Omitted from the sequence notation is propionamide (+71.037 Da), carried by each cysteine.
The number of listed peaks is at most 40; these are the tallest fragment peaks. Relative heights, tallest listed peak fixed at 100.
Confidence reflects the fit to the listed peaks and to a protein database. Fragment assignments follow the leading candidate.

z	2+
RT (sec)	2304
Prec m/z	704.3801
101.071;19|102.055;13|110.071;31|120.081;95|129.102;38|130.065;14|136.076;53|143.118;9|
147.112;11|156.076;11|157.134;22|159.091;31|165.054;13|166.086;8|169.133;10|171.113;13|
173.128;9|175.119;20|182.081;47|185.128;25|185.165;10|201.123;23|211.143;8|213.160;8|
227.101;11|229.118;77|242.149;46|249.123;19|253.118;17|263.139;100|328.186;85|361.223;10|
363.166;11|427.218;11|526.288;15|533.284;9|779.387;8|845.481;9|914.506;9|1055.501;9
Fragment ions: y_1 (182.081); y_2 (253.118); b_2 (185.128); b_3 (242.149); y_3-18 (363.166); a_2 (157.134); PESL internal (427.218); PESLV internal (526.288); imm. Q (101.071); imm. E (102.055); imm. F (120.081); imm. Y (136.076)
What it could be:
1. ALGFPESLVIQAY: 0.80
2. other: 0.20
Measured neutral mass: 1406.746 Da

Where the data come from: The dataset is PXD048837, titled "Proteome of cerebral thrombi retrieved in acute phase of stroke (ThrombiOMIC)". Sample organism: Homo sapiens. Proteomic profiling of cerebral thrombi retrieved by mechanical thrombectomy from acute ischemic stroke patients with large vessel occlusion, aimed at finding biomarkers of clinical outcome and understanding stroke physiopathology. Thrombus lysates were separated into gel portions (130-40 kDa and 40-15 kDa) and analysed by label-free LC-MS/MS; these runs are the 130-40 kDa portion of six thrombi. The peptides result from digestion with trypsin. Fragmentation was carried out by HCD, with Q Exactive as the instrument.